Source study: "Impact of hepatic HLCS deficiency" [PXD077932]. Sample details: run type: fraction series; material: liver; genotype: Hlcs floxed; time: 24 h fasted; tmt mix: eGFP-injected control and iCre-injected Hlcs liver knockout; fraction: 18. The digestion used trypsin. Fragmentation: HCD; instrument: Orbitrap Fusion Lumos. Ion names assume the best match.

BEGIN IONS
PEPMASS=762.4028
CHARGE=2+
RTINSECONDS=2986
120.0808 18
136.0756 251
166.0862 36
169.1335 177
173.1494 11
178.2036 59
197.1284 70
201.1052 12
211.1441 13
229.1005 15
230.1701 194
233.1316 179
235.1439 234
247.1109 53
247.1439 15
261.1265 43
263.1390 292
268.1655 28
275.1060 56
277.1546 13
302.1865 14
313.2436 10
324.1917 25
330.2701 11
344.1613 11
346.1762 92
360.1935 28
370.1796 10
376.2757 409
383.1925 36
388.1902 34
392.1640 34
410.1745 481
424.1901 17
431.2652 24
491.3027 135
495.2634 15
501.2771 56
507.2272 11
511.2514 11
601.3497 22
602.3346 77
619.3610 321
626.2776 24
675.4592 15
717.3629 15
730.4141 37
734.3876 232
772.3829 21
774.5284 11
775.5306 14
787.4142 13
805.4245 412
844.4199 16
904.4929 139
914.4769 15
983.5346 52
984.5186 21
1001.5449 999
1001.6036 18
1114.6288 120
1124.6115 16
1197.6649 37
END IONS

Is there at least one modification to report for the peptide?
Yes, the peptide has oxidation on M3 and a TMT 6/10/11-plex tag on K11.

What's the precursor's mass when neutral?
First m/z − 1.00728, then × 2: 1522.791 Da.

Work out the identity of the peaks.
- 376.28: y1 +K(tmt)
- 491.30: y2 +D
- 619.36: y3 +Q
- 734.39: y4 +D
- 805.42: y5 +A
- 904.49: y6 +V
- 1001.54: y7 +P
- 501.28: y7 2+
- 1114.63: y8 +L
- 263.14: b2 +YV
- 410.17: b3 +M(ox)
- 601.35: y3-H2O
- 602.33: y3-NH3
- 717.36: y4-NH3
- 787.41: y5-H2O
- 983.53: y7-H2O
- 984.52: y7-NH3
- 1197.66: y9-CH4SO
- 346.18: b3-CH4SO
- 392.16: b3-H2O
- 235.14: a2
- 169.13: int(PV-CO)
- 197.13: int(PV)
- 211.14: int(LP)
- 233.13: int(M(ox)L-CO)
- 247.11: int(VM(ox))
- 261.13: int(M(ox)L)
- 268.17: int(PVA)
- 360.19: int(VM(ox)L)
- 383.19: int(PVAD)
- 511.25: int(PVADQ)
- 626.28: int(PVADQD)
- 136.08: imm(Y)
- 230.17: cleaved tag

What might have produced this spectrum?
YVM(ox)LPVADQDK(tmt)
Estimated confidence: 0.99
Other possibilities: -